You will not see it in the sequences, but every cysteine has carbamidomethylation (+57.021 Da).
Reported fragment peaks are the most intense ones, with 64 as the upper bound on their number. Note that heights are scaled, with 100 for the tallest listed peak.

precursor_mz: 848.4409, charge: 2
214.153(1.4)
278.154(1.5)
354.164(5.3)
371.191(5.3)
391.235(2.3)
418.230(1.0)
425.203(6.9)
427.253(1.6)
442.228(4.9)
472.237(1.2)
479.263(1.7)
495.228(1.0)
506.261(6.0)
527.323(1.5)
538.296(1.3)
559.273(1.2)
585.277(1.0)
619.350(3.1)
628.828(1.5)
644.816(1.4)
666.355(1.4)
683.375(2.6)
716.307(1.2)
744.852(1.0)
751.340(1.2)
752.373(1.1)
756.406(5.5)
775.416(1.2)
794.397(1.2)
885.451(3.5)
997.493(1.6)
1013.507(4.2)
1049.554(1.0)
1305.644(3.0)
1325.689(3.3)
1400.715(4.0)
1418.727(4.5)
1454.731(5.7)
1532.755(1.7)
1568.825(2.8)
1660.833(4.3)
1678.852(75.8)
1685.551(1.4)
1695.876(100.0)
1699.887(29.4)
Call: QLEALQQEHLDLMK (confidence 99%)
Molecular formula: C73H122N20O24S; Calculated monoisotopic mass: 1694.8662 Da; Backbone bonds with an ion: 10 of 13; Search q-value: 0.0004; Species: Homo sapiens; Precursor neutral mass: 1694.867 Da; Order taken from the database: Q1-L2, L5-Q6, M13-K14
Fragment assignments: p = 1695.88; b4-NH3 = 425.20; y4 = 506.26; y12 = 1454.73; y6 = 756.41; b3-NH3 = 354.16; b3 = 371.19; b4 = 442.23; b12 = 1418.73; y8 = 1013.51; b12-H2O = 1400.72; y7 = 885.45; y11 = 1325.69; y5 = 619.35; b11 = 1305.64; b6 = 683.38; y3 = 391.24; internal HLDL = 479.26; b13-NH3 = 1532.76; internal LEAL = 427.25; y2 = 278.15; b11-NH3++ = 644.82; a2 = 214.15; b6-NH3 = 666.36; b5-NH3 = 538.30; y13-H2O++ = 775.42; b7-NH3 = 794.40

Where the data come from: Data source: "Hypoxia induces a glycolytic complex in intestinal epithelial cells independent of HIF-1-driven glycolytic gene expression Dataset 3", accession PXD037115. The sample analysed here came from Homo sapiens. Experimental condition: strain: Caco-2; material: cells. Protein cleavage by trypsin. The peptides were measured on Q Exactive. The peak lists were processed by MaxQuant, which moves fragments of known charge to their 1+ m/z.